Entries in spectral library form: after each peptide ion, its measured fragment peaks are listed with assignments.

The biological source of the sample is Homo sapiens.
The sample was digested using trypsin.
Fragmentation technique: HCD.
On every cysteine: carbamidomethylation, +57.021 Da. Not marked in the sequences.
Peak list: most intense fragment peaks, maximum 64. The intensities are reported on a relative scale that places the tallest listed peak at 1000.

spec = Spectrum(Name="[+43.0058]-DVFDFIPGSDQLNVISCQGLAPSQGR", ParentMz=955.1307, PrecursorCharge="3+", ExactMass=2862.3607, peaks=[
    (120.081, 202, "imm. F"),
    (138.055, 62),
    (175.119, 49, "y1"),
    (187.108, 21),
    (204.087, 30),
    (215.103, 67),
    (230.114, 67, "a2"),
    (232.140, 86, "y2"),
    (235.108, 29, "int(FD-CO)"),
    (241.117, 21),
    (258.108, 659, "b2"),
    (263.101, 95, "int(FD)"),
    (357.140, 139, "int(PGSD)"),
    (359.171, 22),
    (362.171, 451, "int(VFD)"),
    (387.166, 30, "b3-H2O"),
    (405.177, 229, "b3"),
    (410.172, 113, "int(FDF)"),
    (447.229, 28, "y4"),
    (477.195, 99),
    (485.199, 84, "int(PGSDQ)"),
    (503.211, 87),
    (509.240, 29, "int(VFDF)"),
    (520.204, 880, "b4"),
    (527.260, 25, "y5-NH3"),
    (544.283, 894, "y5"),
    (570.287, 71),
    (598.285, 130, "int(PGSDQL)"),
    (615.320, 430, "y6"),
    (639.279, 55, "a5"),
    (650.277, 22),
    (667.273, 365, "b5"),
    (695.296, 99),
    (712.326, 126),
    (713.315, 21),
    (728.404, 64, "y7"),
    (780.354, 56, "b6"),
    (783.394, 29),
    (785.425, 216, "y8"),
    (794.362, 72),
    (811.396, 243),
    (896.478, 21),
    (913.484, 58, "y9"),
    (924.484, 157),
    (925.476, 91),
    (1033.506, 29, "y20-H2O 2+"),
    (1034.005, 133, "y20-NH3 2+"),
    (1042.514, 1000, "y20 2+"),
    (1073.515, 135, "y10"),
    (1099.055, 125, "y21 2+"),
    (1160.547, 489, "y11"),
    (1172.552, 21),
    (1273.635, 371, "y12"),
    (1299.605, 20),
    (1372.687, 76, "y13"),
    (1469.688, 67),
    (1486.745, 178, "y14"),
    (1487.770, 116),
    (1488.734, 23),
    (1540.749, 112),
    (1542.728, 20),
    (1599.821, 26, "y15"),
    (1727.854, 25),
    (1805.003, 20)
])
Reliability: 0.99

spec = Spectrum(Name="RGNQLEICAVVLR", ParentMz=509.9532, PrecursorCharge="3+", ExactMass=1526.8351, peaks=[
    (101.071, 88, "imm. Q"),
    (102.055, 271, "imm. E"),
    (110.071, 287),
    (112.087, 45, "imm. R-NH3"),
    (115.087, 42),
    (116.017, 61),
    (120.081, 1000),
    (123.080, 105),
    (127.086, 73),
    (129.102, 583),
    (130.065, 43),
    (130.086, 156),
    (133.043, 244, "imm. C(cam)"),
    (136.075, 240),
    (143.117, 87),
    (147.112, 206),
    (155.081, 86),
    (155.118, 41),
    (159.076, 72),
    (159.091, 81),
    (165.102, 127),
    (171.112, 73),
    (173.128, 83),
    (175.119, 361, "y1"),
    (183.113, 73),
    (185.165, 44),
    (187.108, 131),
    (197.128, 73),
    (199.108, 79),
    (199.180, 83),
    (215.139, 71),
    (228.619, 43, "b4 2+"),
    (240.134, 69),
    (243.134, 110),
    (260.196, 108),
    (262.650, 42),
    (272.170, 75),
    (276.134, 167),
    (285.161, 78, "b5 2+"),
    (288.202, 93, "y2"),
    (307.142, 44),
    (345.199, 71),
    (369.188, 190),
    (385.179, 73),
    (387.271, 224, "y3"),
    (456.229, 398, "b4"),
    (478.273, 76),
    (486.337, 217, "y4"),
    (497.244, 114),
    (506.231, 87),
    (541.315, 99),
    (557.376, 368, "y5"),
    (569.317, 195, "b5"),
    (585.273, 119),
    (670.362, 152, "a6"),
    (676.281, 42),
    (698.356, 604, "b6"),
    (699.368, 174),
    (717.406, 412, "y6"),
    (747.436, 100),
    (811.432, 89, "b7"),
    (830.495, 174, "y7"),
    (831.480, 92),
    (959.521, 81, "y8")
])
Reliability: 0.99